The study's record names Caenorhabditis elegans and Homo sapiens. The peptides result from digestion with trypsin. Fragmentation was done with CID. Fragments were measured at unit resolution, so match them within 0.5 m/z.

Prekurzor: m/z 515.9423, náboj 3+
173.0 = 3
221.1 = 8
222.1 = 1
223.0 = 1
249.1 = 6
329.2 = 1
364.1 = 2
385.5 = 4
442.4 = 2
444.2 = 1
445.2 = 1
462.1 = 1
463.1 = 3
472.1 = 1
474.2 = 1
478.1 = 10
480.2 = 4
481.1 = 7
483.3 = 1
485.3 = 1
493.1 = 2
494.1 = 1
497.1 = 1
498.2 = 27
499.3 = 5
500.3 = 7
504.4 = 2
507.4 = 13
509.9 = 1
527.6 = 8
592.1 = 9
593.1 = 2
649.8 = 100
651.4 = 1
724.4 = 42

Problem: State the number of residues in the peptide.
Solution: Length: 14 residues.

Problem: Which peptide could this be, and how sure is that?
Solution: VC[Methylthio]DEVAIIGSKPLR, 99%

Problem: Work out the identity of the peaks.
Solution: 649.8 is y(12)^2+ | 724.4 is y(13)^2+ | 478.1 is y(9)^2+ | 592.1 is b(5) or y(11)^2+ | 221.1 is a(2) | 527.6 is y(10)^2+ | 249.1 is b(2) | 442.4 is y(8)^2+

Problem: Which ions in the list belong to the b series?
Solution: b2.

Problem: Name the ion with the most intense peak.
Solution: That's y(12)^2+ at m/z 649.8, in other words the last 12 residues (DEVAIIGSKPLR), charge 2+.

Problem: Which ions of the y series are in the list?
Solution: y8, y9, y10, y12 and y13.

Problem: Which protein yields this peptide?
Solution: Small ribosomal subunit protein eS17 (rps-17, O01692, Caenorhabditis elegans), residues 34 to 47.